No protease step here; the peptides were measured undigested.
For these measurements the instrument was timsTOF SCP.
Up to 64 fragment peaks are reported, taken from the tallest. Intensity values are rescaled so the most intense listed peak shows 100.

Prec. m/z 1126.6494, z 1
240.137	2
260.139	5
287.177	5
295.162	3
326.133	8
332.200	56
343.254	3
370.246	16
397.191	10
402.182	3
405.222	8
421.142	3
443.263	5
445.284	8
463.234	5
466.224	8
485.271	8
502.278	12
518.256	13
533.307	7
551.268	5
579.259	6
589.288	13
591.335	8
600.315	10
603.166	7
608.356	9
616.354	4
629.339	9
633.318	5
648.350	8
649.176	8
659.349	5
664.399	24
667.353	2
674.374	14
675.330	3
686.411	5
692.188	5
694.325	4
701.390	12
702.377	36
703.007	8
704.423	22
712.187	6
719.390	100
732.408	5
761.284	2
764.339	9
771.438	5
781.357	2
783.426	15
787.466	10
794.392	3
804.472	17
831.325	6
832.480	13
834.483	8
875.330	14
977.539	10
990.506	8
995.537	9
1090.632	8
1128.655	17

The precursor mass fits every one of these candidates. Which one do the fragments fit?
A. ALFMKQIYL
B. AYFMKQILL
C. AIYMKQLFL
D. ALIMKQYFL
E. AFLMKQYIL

Option A.

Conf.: 99%
Peaks accounted for:
b(6): 719.390
b(3): 332.200
b(6)-NH3: 702.377
y(5): 664.399
a(7): 804.472
KQI internal: 370.246
b(7): 832.480
b(6)-H2O: 701.390
b(8)-H2O: 977.539
b(8): 995.537
b(5): 591.335
KQIY internal: 533.307
b(4): 463.234
y(2): 295.162